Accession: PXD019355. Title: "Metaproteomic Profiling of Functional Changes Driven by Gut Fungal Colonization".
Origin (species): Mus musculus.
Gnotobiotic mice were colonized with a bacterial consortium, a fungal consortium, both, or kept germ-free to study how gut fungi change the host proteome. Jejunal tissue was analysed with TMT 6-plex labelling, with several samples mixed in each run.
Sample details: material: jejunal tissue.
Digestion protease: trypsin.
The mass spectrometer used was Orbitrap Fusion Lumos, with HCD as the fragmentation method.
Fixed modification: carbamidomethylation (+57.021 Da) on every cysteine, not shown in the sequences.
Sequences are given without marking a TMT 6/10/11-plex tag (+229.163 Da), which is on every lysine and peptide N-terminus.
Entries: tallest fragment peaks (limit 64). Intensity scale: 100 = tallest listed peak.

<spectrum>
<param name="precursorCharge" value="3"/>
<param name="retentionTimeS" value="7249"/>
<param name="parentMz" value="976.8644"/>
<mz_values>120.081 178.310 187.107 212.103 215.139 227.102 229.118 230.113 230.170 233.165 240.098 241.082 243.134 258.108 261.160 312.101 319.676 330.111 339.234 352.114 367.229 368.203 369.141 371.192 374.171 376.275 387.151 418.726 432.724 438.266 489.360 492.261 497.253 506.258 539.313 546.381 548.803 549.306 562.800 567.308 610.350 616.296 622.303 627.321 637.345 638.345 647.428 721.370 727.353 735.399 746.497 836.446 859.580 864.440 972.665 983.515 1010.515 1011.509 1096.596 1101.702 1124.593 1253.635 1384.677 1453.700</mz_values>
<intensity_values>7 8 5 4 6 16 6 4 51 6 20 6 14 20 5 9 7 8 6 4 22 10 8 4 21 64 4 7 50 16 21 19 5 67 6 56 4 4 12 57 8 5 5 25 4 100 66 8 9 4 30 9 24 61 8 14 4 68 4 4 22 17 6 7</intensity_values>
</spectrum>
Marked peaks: {"y1": 376.275, "y2": 489.360, "y3": 546.381, "y4": 647.428, "y5": 746.497, "y6": 859.580, "y7": 972.665, "y8": 1101.702, "b1": 367.229, "b2": 438.266, "b3": 567.308, "b4": 638.345, "b4++": 319.676, "b5": 735.399, "b5++": 368.203, "b6": 864.440, "b6++": 432.724, "b7": 1011.509, "b7++": 506.258, "b8": 1124.593, "b8++": 562.800, "b9": 1253.635, "b9++": 627.321, "b10": 1384.677, "b7-H2O++": 497.253, "b11-H2O": 1453.700, "b11-H2O++": 727.353, "a1": 339.234, "a3": 539.313, "a4": 610.350, "a6": 836.446, "a7": 983.515, "a8": 1096.596, "internal SV": 187.107, "internal IE-CO": 215.139, "internal PE": 227.102, "internal VE": 229.118, "internal EQ-CO": 230.113, "internal FI-CO": 233.165, "internal EQ-H2O": 240.098, "internal IE": 243.134, "internal EQ": 258.108, "internal FI": 261.160, "internal EQE-H2O": 369.141, "internal QEI": 371.192, "internal PEF": 374.171, "internal EQE": 387.151, "internal PEFIE": 616.296, "immonium F": 120.081, "intact tag": 230.170}
What it could be:
  HAEAPEFIEMSVEQEILVTGIK (99%)
Calculated monoisotopic mass: 2927.5720 Da
Explained intensity: 92%
From protein: ATP synthase F(1) complex catalytic subunit beta, mitochondrial (Atp5f1b, P56480)
Residues: 167-188
Organism: Mus musculus
Specificity: one end was not made by the enzyme
Stretches of unproven order: S11-Q14